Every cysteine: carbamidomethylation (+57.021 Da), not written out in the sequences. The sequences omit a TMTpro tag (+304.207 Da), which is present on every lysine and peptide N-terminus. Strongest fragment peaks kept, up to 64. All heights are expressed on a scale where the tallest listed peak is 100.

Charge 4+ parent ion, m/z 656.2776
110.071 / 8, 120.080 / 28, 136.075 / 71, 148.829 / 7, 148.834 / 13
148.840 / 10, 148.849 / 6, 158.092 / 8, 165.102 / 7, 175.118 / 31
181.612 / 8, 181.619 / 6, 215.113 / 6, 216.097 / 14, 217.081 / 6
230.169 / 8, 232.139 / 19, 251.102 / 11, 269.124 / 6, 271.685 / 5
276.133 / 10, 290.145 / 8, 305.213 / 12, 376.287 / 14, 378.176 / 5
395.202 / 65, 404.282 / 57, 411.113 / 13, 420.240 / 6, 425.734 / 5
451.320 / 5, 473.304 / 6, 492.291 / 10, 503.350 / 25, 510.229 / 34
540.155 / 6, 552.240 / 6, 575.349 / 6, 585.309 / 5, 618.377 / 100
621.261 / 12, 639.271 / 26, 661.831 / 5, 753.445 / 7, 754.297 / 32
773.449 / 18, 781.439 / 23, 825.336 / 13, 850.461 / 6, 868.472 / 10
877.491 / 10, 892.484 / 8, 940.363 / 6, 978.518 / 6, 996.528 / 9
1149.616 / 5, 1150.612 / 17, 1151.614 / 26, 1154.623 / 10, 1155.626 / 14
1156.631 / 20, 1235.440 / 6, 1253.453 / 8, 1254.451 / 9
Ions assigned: 175.118 [y1]; 232.139 [y2]; 395.202 [y3]; 510.229 [y4]; 639.271 [y5]; 754.297 [y6]; 825.336 [y7]; 940.363 [y8]; 404.282 [b1]; 503.350 [b2]; 618.377 [b3]; 781.439 [b4]; 868.472 [b5]; 996.528 [b6]; 158.092 [y1-NH3]; 215.113 [y2-NH3]; 378.176 [y3-NH3]; 621.261 [y5-H2O]; 1253.453 [y11-H3PO4]; 850.461 [b5-H2O]; 978.518 [b6-H2O]; 376.287 [a1]; 753.445 [a4]; 216.097 [internal SQ]; 251.102 [internal YS]; 276.133 [internal QF]; 120.080 [Imm-F]; 136.075 [Imm-Y]; 305.213 [cleaved tag]; 1254.451 [y11-H3PO4 13C]
Call: VVDYSQFQES(ph)DDADEDYGR
Probability correct: 95%
Mass error: +1.7 ppm
Taxon: Homo sapiens
Precursor neutral mass: 2621.081 Da
Order not shown by the fragments: F7-D11

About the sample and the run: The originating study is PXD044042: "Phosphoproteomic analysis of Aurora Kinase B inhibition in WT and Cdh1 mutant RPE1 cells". The sample was taken from Homo sapiens. Recorded for this sample: strain: RPE1; material: cells; tmt mix: wild type and Cdh1 mutant, barasertib and untreated. Peptides were produced with trypsin as the protease. These are HCD spectra acquired on Orbitrap Eclipse.